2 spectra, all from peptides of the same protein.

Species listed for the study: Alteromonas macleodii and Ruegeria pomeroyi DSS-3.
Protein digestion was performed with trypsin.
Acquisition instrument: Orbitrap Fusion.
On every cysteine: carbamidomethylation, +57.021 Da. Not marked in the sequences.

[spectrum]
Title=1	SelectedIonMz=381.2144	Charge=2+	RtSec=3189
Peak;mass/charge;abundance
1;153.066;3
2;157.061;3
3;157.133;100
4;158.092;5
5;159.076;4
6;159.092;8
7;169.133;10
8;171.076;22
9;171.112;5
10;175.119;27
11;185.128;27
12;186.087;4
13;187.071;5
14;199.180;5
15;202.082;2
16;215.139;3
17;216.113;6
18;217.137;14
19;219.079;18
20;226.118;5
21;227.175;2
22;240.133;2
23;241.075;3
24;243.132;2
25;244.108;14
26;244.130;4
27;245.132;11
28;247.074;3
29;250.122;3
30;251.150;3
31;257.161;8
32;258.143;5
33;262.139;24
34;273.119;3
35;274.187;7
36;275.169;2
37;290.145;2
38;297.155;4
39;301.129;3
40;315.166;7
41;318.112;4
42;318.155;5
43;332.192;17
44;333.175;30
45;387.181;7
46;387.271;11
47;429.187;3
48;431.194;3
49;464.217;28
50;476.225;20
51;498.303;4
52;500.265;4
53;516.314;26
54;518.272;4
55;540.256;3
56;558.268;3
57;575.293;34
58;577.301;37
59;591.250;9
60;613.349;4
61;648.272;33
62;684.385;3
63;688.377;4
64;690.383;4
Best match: ALLMADK
Match confidence: 99%
Other contenders: none
Peaks accounted for:
  157.133 a2
  577.301 y5
  333.175 y3
  464.217 y4
  185.128 b2
  262.139 y2
  315.166 y3-H2O
  318.112 MAD internal
  244.130 y2-H2O
  690.383 y6
  431.194 LMAD internal
Likely interfering peptide: ALGWGQK/2 at m/z 380.21, with y2 275.169, y3 332.192, y4 518.272, y5 575.293, y6 688.377

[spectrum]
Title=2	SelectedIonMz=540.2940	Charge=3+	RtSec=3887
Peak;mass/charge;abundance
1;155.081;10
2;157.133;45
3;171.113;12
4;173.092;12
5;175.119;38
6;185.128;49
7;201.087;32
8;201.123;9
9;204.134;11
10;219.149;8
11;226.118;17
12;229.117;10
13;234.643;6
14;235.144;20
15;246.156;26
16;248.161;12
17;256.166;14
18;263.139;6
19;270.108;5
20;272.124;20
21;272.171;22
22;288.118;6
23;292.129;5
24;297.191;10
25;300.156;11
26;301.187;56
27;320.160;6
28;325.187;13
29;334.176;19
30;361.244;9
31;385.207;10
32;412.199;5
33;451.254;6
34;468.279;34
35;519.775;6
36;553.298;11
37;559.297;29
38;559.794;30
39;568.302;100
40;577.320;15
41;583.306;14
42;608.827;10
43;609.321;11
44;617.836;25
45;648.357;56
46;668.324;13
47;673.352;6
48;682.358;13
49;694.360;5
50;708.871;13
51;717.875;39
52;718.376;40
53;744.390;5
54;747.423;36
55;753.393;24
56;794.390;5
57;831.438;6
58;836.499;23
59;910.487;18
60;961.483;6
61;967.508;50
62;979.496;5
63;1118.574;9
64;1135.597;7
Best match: LAAEVPGAVLDDHRR
Match confidence: 99%
Other contenders: none
Peaks accounted for:
  568.302 y10++
  185.128 b2
  157.133 a2
  718.376 y13++ isotope
  717.875 y13++
  175.119 y1
  468.279 y3
  201.087 AE internal
  559.794 y10-NH3++
  559.297 y10-H2O++
  617.836 y11++
  753.393 y14++
  272.124 AAE internal
  910.487 y7
  226.118 PGA internal
  583.306 y4
  256.166 b3
  708.871 y13-H2O++
  682.358 y12++
  325.187 VPGA internal
  173.092 AE-CO internal
  609.321 y11-NH3++
  300.156 AEV internal
  553.298 PGAVLD internal
  385.207 b4
  229.117 EV internal
  608.827 y11-H2O++
  155.081 PG internal
  1118.574 y10-NH3
  201.123 EV-CO internal
  1135.597 y10
  451.254 y3-NH3
  673.352 y12-H2O++
  519.775 y9++
  234.643 y3++
  794.390 y6-NH3
  744.390 y14-H2O++
Likely interfering peptide: IGYVASEITK/2 at m/z 540.80, with b2 171.113, y2 248.161, b3 334.176, y3 361.244, y5 577.320, y6 648.357, y7 747.423, y9 967.508

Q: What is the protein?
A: Cell division permease protein FtsX, putative (SPO0338, Q5LXD3, Ruegeria pomeroyi).

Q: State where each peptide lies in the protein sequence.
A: ALLMADK (8-14), LAAEVPGAVLDDHRR (146-160).

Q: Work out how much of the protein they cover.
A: 22 of the 299 residues, or 7%.